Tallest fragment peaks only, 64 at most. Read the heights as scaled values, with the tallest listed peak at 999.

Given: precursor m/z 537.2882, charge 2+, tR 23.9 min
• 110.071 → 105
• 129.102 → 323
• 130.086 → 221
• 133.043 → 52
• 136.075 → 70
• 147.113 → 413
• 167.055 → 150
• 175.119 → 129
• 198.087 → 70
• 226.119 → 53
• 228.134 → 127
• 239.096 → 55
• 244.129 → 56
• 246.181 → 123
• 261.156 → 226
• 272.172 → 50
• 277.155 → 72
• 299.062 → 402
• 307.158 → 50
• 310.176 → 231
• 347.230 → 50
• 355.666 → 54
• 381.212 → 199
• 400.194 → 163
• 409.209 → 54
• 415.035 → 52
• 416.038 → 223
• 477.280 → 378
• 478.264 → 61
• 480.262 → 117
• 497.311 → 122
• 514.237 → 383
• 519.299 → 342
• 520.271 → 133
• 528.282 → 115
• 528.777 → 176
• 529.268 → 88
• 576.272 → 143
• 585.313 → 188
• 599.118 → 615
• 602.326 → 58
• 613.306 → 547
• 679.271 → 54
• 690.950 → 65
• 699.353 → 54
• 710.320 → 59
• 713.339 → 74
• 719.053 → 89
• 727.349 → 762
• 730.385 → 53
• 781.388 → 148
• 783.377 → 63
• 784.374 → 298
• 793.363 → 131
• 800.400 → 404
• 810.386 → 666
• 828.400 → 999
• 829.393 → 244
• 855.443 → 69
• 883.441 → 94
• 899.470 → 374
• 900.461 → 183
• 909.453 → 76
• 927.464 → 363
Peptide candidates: {"RQDNVNTVK": "99%"}
Molecular formula: C43H76N16O16
Matched intensity: 52%
Bond coverage: 6 of 8
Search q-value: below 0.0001
Residues the ladder does not order: R1-D3
Fragment ions:
  147.113 y1
  246.181 y2
  347.230 y3
  400.194 b3
  514.237 b4
  613.306 b5
  307.158 b5++
  727.349 b6
  828.400 b7
  927.464 b8
  129.102 y1-H2O
  130.086 y1-NH3
  710.320 b6-NH3
  355.666 b6-NH3++
  810.386 b7-H2O
  909.453 b8-H2O
  585.313 a5
  699.353 a6
  800.400 a7
  899.470 a8
  528.282 parent-H2O++
  528.777 parent-NH3++

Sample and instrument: Experimental condition: organism: Cuerna striata; material: spermatostyles (pooled from several males); extract: SDS-PAGE gel slice, in-gel tryptic digest; fraction: gel slice 4. The protease used was trypsin. The mass spectrometer used for acquisition was Orbitrap Fusion Lumos.